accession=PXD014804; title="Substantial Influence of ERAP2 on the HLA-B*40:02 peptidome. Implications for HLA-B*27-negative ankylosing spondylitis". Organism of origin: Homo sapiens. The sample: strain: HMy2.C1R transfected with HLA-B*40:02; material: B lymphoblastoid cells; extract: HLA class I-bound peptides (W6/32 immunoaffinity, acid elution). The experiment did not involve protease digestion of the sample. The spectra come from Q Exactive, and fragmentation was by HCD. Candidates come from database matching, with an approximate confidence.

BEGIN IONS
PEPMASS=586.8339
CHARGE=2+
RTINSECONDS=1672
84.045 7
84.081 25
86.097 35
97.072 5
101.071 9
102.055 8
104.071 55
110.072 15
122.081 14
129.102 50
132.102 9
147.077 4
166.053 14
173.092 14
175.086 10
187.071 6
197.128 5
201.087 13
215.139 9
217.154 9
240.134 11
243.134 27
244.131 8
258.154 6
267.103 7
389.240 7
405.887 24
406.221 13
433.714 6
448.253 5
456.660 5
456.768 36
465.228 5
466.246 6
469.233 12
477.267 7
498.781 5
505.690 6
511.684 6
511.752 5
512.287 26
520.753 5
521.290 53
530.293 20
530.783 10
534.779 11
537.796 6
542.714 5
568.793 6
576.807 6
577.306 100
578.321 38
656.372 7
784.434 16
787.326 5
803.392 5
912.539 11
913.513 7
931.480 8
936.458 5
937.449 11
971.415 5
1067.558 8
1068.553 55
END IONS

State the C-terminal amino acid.
Leucine or isoleucine, L/I.

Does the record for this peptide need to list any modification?
Nope.

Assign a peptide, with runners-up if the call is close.
KERELQKEL
How sure: confident

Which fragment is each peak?
84.045 = imm. E-H2O, 84.081 = imm. K-NH3, 86.097 = imm. L/I, 101.071 = imm. Q, 102.055 = imm. E, 132.102 = y1, 240.134 = b2-H2O, 243.134 = y2-H2O, 389.240 = y3, 448.253 = b7-NH3++, 456.768 = b7++, 512.287 = b8-H2O++, 521.290 = b8++, 578.321 = parent-NH3++, 656.372 = b5, 784.434 = b6

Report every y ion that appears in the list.
y1 and y3.

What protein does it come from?
AMP deaminase 3 (AMPD3, Q01432), residues 55 to 63.

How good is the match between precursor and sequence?
The calculated m/z is 586.8353, so the error is -2.4 ppm.

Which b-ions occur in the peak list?
b5, b6, b7 and b8.